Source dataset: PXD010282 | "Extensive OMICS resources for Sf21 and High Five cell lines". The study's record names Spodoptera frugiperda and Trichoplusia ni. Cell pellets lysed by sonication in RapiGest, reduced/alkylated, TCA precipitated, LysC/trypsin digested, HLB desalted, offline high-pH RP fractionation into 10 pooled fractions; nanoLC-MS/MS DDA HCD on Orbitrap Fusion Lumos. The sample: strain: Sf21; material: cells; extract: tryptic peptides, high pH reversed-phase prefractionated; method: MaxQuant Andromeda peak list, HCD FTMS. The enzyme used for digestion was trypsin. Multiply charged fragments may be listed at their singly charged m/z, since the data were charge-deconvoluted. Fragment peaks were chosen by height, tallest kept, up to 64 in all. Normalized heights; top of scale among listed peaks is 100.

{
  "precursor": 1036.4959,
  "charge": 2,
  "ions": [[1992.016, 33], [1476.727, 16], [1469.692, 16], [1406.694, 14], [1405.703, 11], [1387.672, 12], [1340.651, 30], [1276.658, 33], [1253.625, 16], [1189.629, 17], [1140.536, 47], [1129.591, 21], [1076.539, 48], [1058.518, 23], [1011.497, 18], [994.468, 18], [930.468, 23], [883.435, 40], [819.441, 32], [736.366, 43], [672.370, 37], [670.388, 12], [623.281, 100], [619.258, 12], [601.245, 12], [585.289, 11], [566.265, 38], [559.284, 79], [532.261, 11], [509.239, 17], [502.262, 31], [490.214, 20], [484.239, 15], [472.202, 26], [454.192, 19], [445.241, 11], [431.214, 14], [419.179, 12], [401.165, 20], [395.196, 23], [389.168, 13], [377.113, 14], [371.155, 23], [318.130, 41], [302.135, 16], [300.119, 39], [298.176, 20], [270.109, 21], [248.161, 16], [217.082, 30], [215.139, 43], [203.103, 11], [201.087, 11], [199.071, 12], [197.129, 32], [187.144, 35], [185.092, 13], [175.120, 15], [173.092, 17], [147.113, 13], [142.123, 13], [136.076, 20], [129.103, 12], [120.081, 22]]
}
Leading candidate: ITTDTAESIEQFLGGNM[Oxidation]TK
Estimated probability: 0.99
Formula: C87H142N22O34S | Calculated monoisotopic mass: 2070.9780 Da | Precursor error: -0.3 ppm | Stretches of unproven order: I1-T2, T3-D4
Assigned peaks: 147.113 (y1) | 248.161 (y2) | 395.196 (y3) | 509.239 (y4) | 566.265 (y5) | 623.281 (y6) | 736.366 (y7) | 883.435 (y8) | 1011.497 (y9) | 1140.536 (y10) | 1253.625 (y11) | 1340.651 (y12) | 1469.692 (y13) | 215.139 (b2) | 431.214 (b4) | 532.261 (b5) | 129.103 (y1-H2O) | 445.241 (y4-CH4SO) | 502.262 (y5-CH4SO) | 559.284 (y6-CH4SO) | 672.370 (y7-CH4SO) | 819.441 (y8-CH4SO) | 994.468 (y9-NH3) | 1076.539 (y10-CH4SO) | 1189.629 (y11-CH4SO) | 1276.658 (y12-CH4SO) | 1405.703 (y13-CH4SO) | 1476.727 (y14-CH4SO) | 197.129 (b2-H2O) | 298.176 (b3-H2O) | 585.289 (b6-H2O) | 187.144 (a2) | 173.092 (internal-TA) | 185.092 (internal-TT-H2O) | 199.071 (internal-TD-H2O) | 201.087 (internal-AE) | 203.103 (internal-TT) | 217.082 (internal-TD) | 300.119 (internal-TTD-H2O) | 302.135 (internal-TAE) | 318.130 (internal-TTD) | 389.168 (internal-TDTA) | 419.179 (internal-TTDT) | 120.081 (imm F)